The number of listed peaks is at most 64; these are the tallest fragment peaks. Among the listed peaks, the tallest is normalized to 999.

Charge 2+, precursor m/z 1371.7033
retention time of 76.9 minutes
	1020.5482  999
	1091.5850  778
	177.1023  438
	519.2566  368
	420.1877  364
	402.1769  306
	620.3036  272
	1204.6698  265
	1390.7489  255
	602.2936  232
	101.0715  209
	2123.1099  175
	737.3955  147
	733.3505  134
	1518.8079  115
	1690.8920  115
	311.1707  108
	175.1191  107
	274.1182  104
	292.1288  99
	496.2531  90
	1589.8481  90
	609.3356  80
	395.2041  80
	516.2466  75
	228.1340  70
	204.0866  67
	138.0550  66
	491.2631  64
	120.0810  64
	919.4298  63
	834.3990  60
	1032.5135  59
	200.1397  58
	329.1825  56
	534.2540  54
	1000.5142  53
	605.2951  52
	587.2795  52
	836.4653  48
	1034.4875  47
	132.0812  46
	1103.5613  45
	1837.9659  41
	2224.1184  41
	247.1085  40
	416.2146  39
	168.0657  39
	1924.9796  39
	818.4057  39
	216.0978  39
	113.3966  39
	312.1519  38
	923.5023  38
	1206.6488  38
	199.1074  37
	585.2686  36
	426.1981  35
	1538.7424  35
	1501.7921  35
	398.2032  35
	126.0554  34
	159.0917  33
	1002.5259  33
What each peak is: y1 = 175.1191 | y3 = 395.2041 | y4 = 496.2531 | y5 = 609.3356 | y6 = 737.3955 | y7 = 836.4653 | y8 = 923.5023 | y9 = 1020.5482 | y10 = 1091.5850 | y11 = 1204.6698 | y12 = 1390.7489 | y13 = 1518.8079 | y14 = 1589.8481 | y15 = 1690.8920 | y16 = 1837.9659 | y17 = 1924.9796 | y19 = 2123.1099 | b2 = 292.1288 | b3 = 420.1877 | b4 = 519.2566 | b5 = 620.3036 | b7 = 818.4057 | b13 = 1538.7424 | y13-NH3 = 1501.7921 | y20-H2O 2+ = 1103.5613 | b2-H2O = 274.1182 | b3-H2O = 402.1769 | b5-H2O = 602.2936 | b9-H2O = 1034.4875 | a1 = 177.1023 | a4 = 491.2631 | internal TP = 199.1074 | internal QV-CO = 200.1397 | internal SQ = 216.0978 | internal QV = 228.1340 | internal QVT-H2O = 311.1707 | internal QVT = 329.1825 | internal SQVT = 416.2146 | internal PTSFT = 534.2540 | internal PTSFTA = 605.2951 | Imm-Q = 101.0715 | Imm-F = 120.0810 | Imm-W = 159.0917
Peptide call: (cam)-FSQVTPTSFTAQWIAPSVQLTGYR, 0.75
Observed mass: 2741.392 Da

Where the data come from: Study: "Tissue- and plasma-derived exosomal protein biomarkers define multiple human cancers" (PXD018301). Species in the dataset: Homo sapiens and Mus musculus. Recorded for this sample: strain: 4T1 (breast cancer cell line); material: exosomes from cell culture supernatant; extract: sequential ultracentrifugation, tryptic digest. Enzyme used for proteolysis: trypsin. Ion dissociation was performed by HCD.